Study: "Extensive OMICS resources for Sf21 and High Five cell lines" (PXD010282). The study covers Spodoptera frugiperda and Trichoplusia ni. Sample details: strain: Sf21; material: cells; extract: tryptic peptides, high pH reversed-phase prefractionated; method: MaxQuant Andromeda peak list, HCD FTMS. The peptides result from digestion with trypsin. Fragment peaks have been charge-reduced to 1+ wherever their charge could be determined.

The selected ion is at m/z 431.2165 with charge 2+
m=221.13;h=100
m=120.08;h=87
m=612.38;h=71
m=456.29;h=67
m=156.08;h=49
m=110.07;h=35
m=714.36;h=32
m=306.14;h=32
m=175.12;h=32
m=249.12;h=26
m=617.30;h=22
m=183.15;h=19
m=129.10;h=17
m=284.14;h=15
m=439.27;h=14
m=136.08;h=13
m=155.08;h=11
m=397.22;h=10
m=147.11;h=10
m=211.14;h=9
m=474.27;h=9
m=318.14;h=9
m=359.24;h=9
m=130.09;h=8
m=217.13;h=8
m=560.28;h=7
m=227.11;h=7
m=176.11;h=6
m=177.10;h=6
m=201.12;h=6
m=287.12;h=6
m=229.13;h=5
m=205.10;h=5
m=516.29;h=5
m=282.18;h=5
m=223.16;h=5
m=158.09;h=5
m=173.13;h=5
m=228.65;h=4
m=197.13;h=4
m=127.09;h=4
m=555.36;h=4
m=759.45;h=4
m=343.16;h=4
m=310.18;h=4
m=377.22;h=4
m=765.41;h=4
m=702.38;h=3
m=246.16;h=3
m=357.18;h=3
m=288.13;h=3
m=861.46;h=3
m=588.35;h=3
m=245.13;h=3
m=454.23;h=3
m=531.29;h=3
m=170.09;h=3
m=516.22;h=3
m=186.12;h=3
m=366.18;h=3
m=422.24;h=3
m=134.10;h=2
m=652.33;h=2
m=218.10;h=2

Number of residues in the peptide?
Residues: 8.

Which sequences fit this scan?
FPGYLGAH (high)

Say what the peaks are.
y1	156.08
y2	227.11
y3	284.14
y4	397.22
y5	560.28
y6	617.30
y7	714.36
b2	245.13
a2	217.13
PGY internal	318.14
H immonium	110.07
F immonium	120.08
Y immonium	136.08

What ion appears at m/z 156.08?
The m/z 156.08 peak is y1, meaning the last residue (H), charge 1+.

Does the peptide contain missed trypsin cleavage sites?
No missed cleavages.